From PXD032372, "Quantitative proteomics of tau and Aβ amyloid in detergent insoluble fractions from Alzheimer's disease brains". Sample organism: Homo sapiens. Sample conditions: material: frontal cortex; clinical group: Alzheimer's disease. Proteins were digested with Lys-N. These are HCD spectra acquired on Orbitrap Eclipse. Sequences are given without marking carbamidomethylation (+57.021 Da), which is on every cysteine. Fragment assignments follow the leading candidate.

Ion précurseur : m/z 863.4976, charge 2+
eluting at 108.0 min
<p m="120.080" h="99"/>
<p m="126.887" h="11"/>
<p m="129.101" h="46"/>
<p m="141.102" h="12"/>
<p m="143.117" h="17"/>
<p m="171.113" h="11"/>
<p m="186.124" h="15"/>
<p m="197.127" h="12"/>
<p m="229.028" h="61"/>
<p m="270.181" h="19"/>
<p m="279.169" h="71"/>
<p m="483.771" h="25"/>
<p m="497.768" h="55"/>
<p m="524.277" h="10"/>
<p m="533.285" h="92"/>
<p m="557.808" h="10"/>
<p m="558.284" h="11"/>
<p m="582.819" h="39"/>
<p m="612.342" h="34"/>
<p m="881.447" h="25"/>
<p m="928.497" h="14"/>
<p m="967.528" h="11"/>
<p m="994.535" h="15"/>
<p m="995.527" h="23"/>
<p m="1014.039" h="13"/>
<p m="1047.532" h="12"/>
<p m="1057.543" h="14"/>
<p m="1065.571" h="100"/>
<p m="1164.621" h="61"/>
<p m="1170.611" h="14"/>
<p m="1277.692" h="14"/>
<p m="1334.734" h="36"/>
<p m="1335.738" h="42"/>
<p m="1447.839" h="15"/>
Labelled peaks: 120.080 = imm(F), 143.117 = int. AV-CO, 171.113 = int. AV, 186.124 = b2, 270.181 = int. VLG, 279.169 = y2, 497.768 = b10++, 524.277 = b11-H2O++, 533.285 = b11++, 582.819 = b12++, 612.342 = b6, 881.447 = b9, 994.535 = b10, 1065.571 = b11, 1164.621 = b12, 1334.734 = b14, 1335.738 = b14 M+1, 1447.839 = b15
Possible identities:
1) GKAVQQPDGLAVLGIFL (probable)
Chemical formula: C80H132N20O22
Theoretical neutral mass: 1724.9825 Da
Share of listed intensity explained: 71%
Measured neutral mass: 1724.981 Da